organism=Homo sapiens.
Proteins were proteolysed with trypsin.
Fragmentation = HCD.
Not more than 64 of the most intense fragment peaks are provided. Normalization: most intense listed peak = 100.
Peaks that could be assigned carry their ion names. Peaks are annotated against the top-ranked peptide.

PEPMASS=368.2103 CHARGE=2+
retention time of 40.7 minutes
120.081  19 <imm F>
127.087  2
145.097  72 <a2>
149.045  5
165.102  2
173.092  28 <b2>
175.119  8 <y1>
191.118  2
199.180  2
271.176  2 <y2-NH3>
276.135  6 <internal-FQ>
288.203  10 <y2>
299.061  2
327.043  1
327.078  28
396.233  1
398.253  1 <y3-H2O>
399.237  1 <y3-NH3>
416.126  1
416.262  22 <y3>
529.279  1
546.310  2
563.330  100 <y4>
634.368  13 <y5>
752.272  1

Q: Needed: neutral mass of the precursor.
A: The m/z less the proton mass (1.00728), all multiplied by 2, is 734.406 Da.

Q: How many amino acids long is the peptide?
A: Residues: 6.

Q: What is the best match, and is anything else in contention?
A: TAFQIR
Assignment confidence: 0.99

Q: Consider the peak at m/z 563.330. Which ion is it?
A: m/z 563.330: y4, the last 4 residues (FQIR), charge 1+.

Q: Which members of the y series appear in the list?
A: y1, y2, y3, y4 and y5.